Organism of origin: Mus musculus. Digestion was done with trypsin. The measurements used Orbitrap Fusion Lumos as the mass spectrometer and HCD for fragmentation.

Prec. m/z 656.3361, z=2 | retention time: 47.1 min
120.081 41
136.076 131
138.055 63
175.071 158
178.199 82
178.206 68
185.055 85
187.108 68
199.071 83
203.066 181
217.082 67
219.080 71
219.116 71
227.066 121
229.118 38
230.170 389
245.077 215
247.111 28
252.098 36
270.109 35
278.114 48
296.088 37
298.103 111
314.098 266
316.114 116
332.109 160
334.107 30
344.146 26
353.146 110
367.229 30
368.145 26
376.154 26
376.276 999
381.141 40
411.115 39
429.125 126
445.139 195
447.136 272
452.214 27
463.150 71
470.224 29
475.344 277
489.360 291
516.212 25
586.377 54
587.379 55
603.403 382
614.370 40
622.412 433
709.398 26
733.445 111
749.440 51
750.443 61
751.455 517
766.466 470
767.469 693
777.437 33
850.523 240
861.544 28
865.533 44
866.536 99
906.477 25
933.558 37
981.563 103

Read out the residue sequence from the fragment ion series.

With m/z 656.3361 and charge 2+, the precursor has a neutral mass of 1310.658 Da.

y series, reading in from the C-terminus, initial value water plus a proton (19.018):
y1 376.276: +357.258 = K(+229.16)
y2 489.360: +113.084 = L/I
y3 603.403: +114.043 = N
y4 766.466: +163.063 = Y
y5 865.533: +99.067 = V
Gap between the last y ion and the whole peptide (MH+): 446.13 = an open gap

b series, N-terminal residue first, counted from a proton (1.007):
b2 203.066: +202.059 = perhaps A + M, or D + S (order unknown)
b3 332.109: +129.043 = E
b4 447.136: +115.027 = D

So far the sequence reads <gap 202.059>EDVYNLK[TMT6plex], with masses in place of the unread parts. I and L are not distinguished.

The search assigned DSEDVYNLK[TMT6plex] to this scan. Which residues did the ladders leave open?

Gap 202.059 -> DS (202.059)
Whole peptide: calculated 1310.656 Da, measured 1310.658.

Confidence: 99%
Peak assignments:
| m/z | ion |
|---|---|
| 376.276 | y1 |
| 489.360 | y2 |
| 603.403 | y3 |
| 766.466 | y4 |
| 865.533 | y5 |
| 203.066 | b2 |
| 332.109 | b3 |
| 447.136 | b4 |
| 586.377 | y3-17 |
| 749.440 | y4-17 |
| 185.055 | b2-18 |
| 314.098 | b3-18 |
| 429.125 | b4-18 |
| 175.071 | a2 |
| 199.071 | internal SE-18 |
| 217.082 | internal SE |
| 227.066 | internal ED-18 |
| 245.077 | internal ED |
| 278.114 | internal YN |
| 344.146 | internal EDV |
| 136.076 | imm. Y |
| 230.170 | tag ion |